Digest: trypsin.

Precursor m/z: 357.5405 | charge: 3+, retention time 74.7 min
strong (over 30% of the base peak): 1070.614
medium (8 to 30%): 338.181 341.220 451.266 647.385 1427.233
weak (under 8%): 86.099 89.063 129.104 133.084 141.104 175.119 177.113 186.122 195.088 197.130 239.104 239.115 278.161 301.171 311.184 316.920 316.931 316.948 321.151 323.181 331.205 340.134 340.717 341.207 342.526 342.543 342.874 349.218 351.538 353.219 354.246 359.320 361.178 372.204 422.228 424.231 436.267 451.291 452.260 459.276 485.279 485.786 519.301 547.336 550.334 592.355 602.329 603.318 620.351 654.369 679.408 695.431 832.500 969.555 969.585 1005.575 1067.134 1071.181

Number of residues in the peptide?
Length: 8 residues.

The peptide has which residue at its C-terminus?
R = arginine.

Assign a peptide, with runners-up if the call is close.
THK(+57.02)PVIYR (0.90)

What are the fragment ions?
86.099 [imm. L/I], 175.119 [y1], 239.115 [b2], 321.151 [y2-NH3], 338.181 [y2], 351.538 [p-H2O^3], 424.231 [b3], 451.266 [y3], 485.279 [y7^2], 519.301 [int(HK(+57.02)PV)], 550.334 [y4], 592.355 [a5], 603.318 [b5-NH3], 620.351 [b5], 647.385 [y5], 832.500 [y6], 969.555 [y7], 1070.614 [p]